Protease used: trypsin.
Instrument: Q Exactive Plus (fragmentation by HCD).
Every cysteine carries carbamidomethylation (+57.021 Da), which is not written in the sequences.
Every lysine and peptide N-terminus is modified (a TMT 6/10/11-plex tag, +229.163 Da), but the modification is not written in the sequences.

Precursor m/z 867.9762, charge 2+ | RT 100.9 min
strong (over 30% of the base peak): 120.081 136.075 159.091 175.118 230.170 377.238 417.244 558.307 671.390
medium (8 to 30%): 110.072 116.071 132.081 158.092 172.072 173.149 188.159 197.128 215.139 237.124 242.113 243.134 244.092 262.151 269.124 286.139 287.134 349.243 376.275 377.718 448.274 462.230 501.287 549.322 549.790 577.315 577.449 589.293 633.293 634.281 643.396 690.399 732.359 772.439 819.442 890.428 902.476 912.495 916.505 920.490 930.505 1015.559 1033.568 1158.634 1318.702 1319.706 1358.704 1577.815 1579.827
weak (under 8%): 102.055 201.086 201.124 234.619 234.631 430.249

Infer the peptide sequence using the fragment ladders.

Neutral mass 1733.938 Da (precursor m/z 867.9762, 2+).

y series (read from the C-terminus; start 19.018, water plus a proton):
y1 175.118: +156.100 = R
y3 417.244: +242.126 = a gap that may be E + L/I (this step gives no order)
y5 589.293: +172.049 = a gap that may be D + G (this step gives no order)
y? 916.505: +327.212 = unidentified residues
y? 1158.634: +242.129 = a gap that may be E + L/I (this step gives no order)
y? 1358.704: +200.070 = a gap that may be A + E (this step gives no order)
Taking the last y ion from MH+ leaves 376.24 = F with the terminal +229.16

b ions read from the N-terminal end; the starting point is a proton (1.007):
b1 377.238: +376.231 = F with the terminal +229.16
b2 448.274: +71.036 = A
b3 577.315: +129.041 = E
b4 690.399: +113.084 = L/I
b5 819.442: +129.043 = E
b6 920.490: +101.048 = T
b7 1033.568: +113.078 = L/I
b? 1318.702: +285.134 = a gap that may be E + R, or V + W (this step gives no order)
Beyond the last b ion, up to the whole peptide (MH+, less water): 398.23 = unidentified residues

Between the cleavages of b 1033.568 and y 589.293, by the precursor mass: 113.09 = L/I

Combined: FAELETLL<172.049><242.126>R. These steps give only the mass of each gap. L stands for leucine or isoleucine, which have the same mass.

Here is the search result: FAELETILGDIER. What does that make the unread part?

GD accounts for the 172.049 gap (calc. 172.048).
IE accounts for the 242.126 gap (calc. 242.127).
Total: 1733.940 Da calculated, 1733.938 Da from the precursor.

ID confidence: high
Annotation:
m/z 102.055: imm E
m/z 120.081: imm F
m/z 158.092: y1-NH3
m/z 175.118: y1
m/z 230.170: tag ion
m/z 286.139: internal-LGD
m/z 287.134: y2-NH3
m/z 349.243: a1
m/z 377.238: b1
m/z 417.244: y3
m/z 448.274: b2
m/z 549.322: a3
m/z 577.315: b3
m/z 589.293: y5
m/z 690.399: b4
m/z 819.442: b5
m/z 902.476: b6-H2O
m/z 916.505: y8
m/z 920.490: b6
m/z 1015.559: b7-H2O
m/z 1033.568: b7
m/z 1158.634: y10
m/z 1318.702: b10
m/z 1319.706: b10 iso1
m/z 1358.704: y12